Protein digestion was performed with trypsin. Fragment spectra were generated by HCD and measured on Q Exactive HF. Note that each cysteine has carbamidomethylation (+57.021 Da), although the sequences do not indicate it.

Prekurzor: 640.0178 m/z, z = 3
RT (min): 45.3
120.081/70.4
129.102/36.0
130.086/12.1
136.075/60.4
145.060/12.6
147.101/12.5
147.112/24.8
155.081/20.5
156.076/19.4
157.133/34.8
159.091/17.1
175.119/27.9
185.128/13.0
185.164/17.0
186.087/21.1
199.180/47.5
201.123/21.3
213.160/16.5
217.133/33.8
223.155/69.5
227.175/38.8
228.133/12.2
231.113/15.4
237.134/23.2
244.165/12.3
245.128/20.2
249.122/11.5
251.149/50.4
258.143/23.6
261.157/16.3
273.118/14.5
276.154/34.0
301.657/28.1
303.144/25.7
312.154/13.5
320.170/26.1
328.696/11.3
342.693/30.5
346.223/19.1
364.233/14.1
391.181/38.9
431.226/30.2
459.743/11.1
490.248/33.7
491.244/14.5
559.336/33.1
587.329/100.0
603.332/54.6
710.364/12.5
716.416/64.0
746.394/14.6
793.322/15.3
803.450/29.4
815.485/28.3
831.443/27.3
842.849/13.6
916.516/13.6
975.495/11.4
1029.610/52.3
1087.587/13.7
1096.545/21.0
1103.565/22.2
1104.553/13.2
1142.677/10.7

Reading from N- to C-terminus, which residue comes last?
It is lysine (K).

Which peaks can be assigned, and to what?
y1 at 147.112; y2 at 276.154; y3 at 391.181; y4 at 490.248; y5 at 603.332; y6 at 716.416; y7 at 815.485; y10 at 1087.587; b2 at 320.170; b5 at 587.329; b6^2 at 342.693; b7 at 831.443; b8^2 at 459.743; b9 at 975.495; b10 at 1103.565; y1-18 at 129.102; y1-17 at 130.086; y2-18 at 258.143; b2-17 at 303.144; a5 at 559.336; a7 at 803.450; internal SG at 145.060; internal PG at 155.081; internal VL-28 at 185.164; internal GQ at 186.087; internal LL-28 at 199.180; internal VL at 213.160; internal PF-28 at 217.133; internal LL at 227.175; internal QV at 228.133; internal PF at 245.128; internal SGQ at 273.118; immonium F at 120.081; immonium Y at 136.075

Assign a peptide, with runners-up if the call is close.
YRPGLPFSGQVLLVDEK (very strong)

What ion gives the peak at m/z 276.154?
The identity of the m/z 276.154 peak is y2: the last 2 residues (EK), charge 1+.

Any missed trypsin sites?
Missed cleavages: none.